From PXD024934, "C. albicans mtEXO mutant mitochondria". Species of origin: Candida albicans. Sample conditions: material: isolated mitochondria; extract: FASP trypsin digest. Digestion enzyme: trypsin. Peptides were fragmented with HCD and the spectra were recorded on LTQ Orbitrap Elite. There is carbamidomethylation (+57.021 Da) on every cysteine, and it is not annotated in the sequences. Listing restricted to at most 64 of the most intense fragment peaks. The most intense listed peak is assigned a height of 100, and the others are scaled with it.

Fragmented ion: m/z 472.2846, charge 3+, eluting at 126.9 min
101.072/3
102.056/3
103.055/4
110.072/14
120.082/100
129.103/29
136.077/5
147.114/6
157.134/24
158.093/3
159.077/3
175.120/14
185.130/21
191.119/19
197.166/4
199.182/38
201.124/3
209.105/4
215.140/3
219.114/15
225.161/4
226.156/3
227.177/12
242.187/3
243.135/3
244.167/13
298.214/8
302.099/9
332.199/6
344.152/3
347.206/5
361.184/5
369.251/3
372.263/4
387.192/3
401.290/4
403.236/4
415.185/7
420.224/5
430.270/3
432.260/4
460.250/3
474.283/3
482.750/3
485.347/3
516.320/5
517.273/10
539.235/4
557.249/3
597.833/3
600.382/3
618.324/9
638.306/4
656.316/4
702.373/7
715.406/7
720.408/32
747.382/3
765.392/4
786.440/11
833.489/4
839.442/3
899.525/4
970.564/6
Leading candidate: FAILALADDLKPK
Probability correct: 99%
Modified residues: none
Theoretical neutral mass: 1413.8232 Da
Error: +6.2 ppm
Bonds covered: 10 of 12
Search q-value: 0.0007
Source protein: Vacuolar protein 8 (VAC8, Q59MN0)
Position in protein: 402-414
Observed mass: 1413.832 Da
Cleavage: one end was not made by the enzyme
Residues whose order the peaks leave open: F1-A2
Ions assigned:
m/z 120.082: imm(F)
m/z 129.103: y1-H2O
m/z 147.114: y1
m/z 191.119: a2
m/z 219.114: b2
m/z 226.156: y2-H2O
m/z 244.167: y2
m/z 298.214: int. AIL
m/z 302.099: int. ADD
m/z 332.199: b3
m/z 369.251: int. AILA
m/z 372.263: y3
m/z 415.185: int. LADD
m/z 485.347: y4
m/z 516.320: b5
m/z 715.406: y6
m/z 786.440: y7
m/z 899.525: y8
m/z 970.564: y9